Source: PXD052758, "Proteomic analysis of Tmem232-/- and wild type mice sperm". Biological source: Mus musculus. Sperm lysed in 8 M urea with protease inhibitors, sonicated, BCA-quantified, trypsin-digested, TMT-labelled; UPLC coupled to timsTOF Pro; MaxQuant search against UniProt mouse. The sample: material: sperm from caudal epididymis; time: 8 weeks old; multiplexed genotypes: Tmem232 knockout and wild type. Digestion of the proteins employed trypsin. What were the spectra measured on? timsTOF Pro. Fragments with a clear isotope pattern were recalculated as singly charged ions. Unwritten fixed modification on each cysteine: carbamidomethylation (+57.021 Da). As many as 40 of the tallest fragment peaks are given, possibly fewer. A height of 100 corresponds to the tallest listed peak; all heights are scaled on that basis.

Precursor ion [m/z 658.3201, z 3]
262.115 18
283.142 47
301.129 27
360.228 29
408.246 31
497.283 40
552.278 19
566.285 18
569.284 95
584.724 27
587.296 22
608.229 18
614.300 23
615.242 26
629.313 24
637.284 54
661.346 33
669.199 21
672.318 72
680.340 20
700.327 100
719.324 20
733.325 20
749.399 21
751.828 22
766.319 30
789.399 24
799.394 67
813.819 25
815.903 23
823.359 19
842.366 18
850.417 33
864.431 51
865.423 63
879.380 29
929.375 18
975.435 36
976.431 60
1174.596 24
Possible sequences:
1. HGIFNMVYFGFYHNVK (prob. 90%)
Modifications: none | Explained intensity: 28% | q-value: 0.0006 | From protein: Mitochondrial 2-oxodicarboxylate carrier (Slc25a21, Q8BZ09) | Residues: 178-193 | Species: Mus musculus | Neutral mass: 1971.938 Da
What each peak is:
262.115 18 unassigned
283.142 47 unassigned
301.129 27 unassigned
360.228 29 y3
408.246 31 unassigned
497.283 40 y4
552.278 19 unassigned
566.285 18 unassigned
569.284 95 b5
584.724 27 unassigned
587.296 22 unassigned
608.229 18 unassigned
614.300 23 unassigned
615.242 26 unassigned
629.313 24 unassigned
637.284 54 unassigned
661.346 33 unassigned
669.199 21 unassigned
672.318 72 unassigned
680.340 20 unassigned
700.327 100 b6
719.324 20 unassigned
733.325 20 unassigned
749.399 21 unassigned
751.828 22 unassigned
766.319 30 unassigned
789.399 24 unassigned
799.394 67 b7
813.819 25 unassigned
815.903 23 unassigned
823.359 19 unassigned
842.366 18 unassigned
850.417 33 unassigned
864.431 51 y7
865.423 63 unassigned
879.380 29 unassigned
929.375 18 unassigned
975.435 36 unassigned
976.431 60 unassigned
1174.596 24 unassigned